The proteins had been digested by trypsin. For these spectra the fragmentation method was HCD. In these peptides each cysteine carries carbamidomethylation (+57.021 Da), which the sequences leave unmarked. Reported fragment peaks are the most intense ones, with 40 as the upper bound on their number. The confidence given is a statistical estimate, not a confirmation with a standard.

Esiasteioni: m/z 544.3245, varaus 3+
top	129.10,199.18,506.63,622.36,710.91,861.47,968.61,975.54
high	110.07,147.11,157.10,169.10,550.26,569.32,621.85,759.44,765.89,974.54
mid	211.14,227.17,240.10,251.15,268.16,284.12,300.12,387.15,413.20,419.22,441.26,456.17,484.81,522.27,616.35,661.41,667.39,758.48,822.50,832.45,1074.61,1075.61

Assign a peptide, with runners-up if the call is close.
LPSDLHPIKVVEGVK, 0.99

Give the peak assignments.
129.10: y(1)-H2O, 506.63: y(14)³⁺, 968.61: y(9), 710.91: y(13)²⁺, 147.11: y(1), 759.44: y(14)²⁺, 110.07: immonium H, 550.26: PSDLH internal, 758.48: y(7), 484.81: y(9)²⁺, 300.12: PSD internal, 211.14: b(2), 667.39: y(12)²⁺, 413.20: b(4)